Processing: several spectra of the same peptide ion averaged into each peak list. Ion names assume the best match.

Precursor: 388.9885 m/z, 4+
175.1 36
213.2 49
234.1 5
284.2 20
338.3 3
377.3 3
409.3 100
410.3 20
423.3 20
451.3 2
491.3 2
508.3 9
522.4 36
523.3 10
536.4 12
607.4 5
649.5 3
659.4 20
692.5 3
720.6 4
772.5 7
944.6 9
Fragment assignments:
  175.1 y1 +R
  409.3 y3 +PH
  522.4 y4 +I
  659.4 y5 +H
  772.5 y6 +L
  944.6 y8 +GD
  377.3 y10(3+) +AL
  213.2 b2 +VL
  284.2 a3
  410.3 y3 isotope
  523.3 y4 isotope
Proposed peptide: VLVLALGDLHIPHR, 99%
Theoretical neutral mass: 1551.9249 Da
Matched intensity: 82%
Bond coverage: 8 of 13

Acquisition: Sample: Zea mays. The fragmentation method was HCD. Fragment m/z values are accurate only to about 0.5.